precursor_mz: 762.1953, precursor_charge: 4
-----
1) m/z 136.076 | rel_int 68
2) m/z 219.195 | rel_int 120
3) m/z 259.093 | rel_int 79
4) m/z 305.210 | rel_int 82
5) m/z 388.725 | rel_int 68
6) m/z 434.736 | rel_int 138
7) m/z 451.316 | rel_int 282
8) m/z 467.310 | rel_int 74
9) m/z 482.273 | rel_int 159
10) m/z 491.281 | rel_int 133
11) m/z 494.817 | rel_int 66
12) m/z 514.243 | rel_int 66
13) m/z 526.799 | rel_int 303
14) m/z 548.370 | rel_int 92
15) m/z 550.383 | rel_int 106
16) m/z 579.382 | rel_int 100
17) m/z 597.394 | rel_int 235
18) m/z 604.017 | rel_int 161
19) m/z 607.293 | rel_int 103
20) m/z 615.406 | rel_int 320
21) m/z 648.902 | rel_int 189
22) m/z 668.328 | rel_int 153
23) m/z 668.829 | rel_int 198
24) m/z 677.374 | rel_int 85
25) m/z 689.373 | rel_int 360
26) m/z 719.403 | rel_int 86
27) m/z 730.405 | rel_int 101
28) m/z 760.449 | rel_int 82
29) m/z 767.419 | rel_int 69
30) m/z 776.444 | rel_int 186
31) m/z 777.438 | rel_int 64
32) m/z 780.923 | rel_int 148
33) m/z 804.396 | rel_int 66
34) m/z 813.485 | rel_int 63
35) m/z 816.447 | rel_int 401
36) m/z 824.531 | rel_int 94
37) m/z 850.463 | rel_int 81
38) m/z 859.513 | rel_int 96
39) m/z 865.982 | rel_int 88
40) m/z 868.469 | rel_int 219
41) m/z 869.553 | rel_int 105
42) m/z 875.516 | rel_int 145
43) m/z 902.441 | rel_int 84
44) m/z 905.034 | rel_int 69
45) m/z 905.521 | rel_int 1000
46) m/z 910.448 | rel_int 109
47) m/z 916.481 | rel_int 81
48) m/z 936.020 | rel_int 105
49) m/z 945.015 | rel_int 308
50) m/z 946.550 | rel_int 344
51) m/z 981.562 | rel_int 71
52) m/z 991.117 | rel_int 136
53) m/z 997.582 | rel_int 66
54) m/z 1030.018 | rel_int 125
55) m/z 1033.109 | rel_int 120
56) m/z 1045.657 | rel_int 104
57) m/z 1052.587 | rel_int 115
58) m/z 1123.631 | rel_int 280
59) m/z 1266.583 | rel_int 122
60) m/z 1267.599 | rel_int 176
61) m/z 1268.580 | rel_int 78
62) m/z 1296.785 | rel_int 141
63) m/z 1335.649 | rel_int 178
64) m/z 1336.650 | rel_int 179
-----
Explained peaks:
- y9, 1296.785
- y9++, 648.902
- y12++, 813.485
- y14++, 905.521
- y14+++, 604.017
- y16++, 997.582
- y17++, 1033.109
- y19+++, 760.449
- b4, 767.419
- b5, 868.469
- b6, 981.562
- b7, 1052.587
- b8, 1123.631
- b5-H2O, 850.463
- Y immonium, 136.076
- whole tag, 305.210
Top candidate: (itraq8)-ALYDTIAALPSDTLPLGDK(itraq8)PLPR, probability 90%
Explained intensity: 29%
Cleavages seen: 8 of 22
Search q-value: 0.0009
Organism: Phaeodactylum tricornutum
Precursor neutral mass: 3044.752 Da
Order taken from the database: A1-D4, P10-S11, D12-L14, P15-R23

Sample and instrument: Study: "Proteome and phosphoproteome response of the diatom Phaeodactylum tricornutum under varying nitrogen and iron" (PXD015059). The sample material stems from Phaeodactylum tricornutum. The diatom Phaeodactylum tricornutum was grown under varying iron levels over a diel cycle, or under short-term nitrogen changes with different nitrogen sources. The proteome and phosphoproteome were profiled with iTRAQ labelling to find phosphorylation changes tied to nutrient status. Conditions of this sample: material: cells. The proteins were cleaved with trypsin. Instrument | LTQ Orbitrap Velos.